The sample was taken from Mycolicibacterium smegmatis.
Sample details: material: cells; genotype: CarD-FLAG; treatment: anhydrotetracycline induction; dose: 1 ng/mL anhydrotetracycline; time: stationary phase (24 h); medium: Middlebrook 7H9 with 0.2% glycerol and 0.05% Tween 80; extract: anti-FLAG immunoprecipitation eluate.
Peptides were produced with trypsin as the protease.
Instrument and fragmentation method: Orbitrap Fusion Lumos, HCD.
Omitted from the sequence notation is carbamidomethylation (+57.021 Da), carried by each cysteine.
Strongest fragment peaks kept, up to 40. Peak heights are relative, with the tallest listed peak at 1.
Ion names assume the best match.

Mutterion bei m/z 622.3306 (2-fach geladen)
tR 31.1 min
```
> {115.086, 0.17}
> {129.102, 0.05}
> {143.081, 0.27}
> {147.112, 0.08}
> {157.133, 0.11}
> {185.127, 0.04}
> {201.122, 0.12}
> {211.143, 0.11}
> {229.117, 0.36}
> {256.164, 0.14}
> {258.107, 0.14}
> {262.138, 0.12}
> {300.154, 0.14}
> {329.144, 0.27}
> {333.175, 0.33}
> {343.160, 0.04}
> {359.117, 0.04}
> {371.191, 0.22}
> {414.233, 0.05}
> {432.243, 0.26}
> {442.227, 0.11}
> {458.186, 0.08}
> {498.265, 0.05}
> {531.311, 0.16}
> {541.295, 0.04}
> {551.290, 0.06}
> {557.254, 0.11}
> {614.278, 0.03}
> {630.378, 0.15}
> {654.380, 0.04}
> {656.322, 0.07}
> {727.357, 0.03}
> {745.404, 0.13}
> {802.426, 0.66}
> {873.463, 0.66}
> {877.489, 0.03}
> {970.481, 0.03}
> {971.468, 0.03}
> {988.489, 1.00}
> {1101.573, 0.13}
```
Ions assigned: a2 = 115.086 | y1-H2O = 129.102 | b2 = 143.081 | y1 = 147.112 | int AI-CO = 157.133 | int AI = 185.127 | int ID-CO = 201.122 | int ID = 229.117 | b3 = 256.164 | y2 = 262.138 | int AID = 300.154 | y3 = 333.175 | int AGDV = 343.160 | int DAGD = 359.117 | b4 = 371.191 | y4-H2O = 414.233 | y4 = 432.243 | b5 = 442.227 | y5 = 531.311 | y11(2+) = 551.290 | b7 = 614.278 | y6 = 630.378 | y7 = 745.404 | y8 = 802.426 | y9 = 873.463 | y10-H2O = 970.481 | y10-NH3 = 971.468 | y10 = 988.489 | y11 = 1101.573
Interpretation: AAIDAGDVVVADK
Match confidence: 99%
Modifications: none
Formula: C53H90N14O20
Monoisotopic mass: 1242.6456 Da
Mass error: +0.9 ppm
Intensity explained: 85%
Neutral mass: 1242.647 Da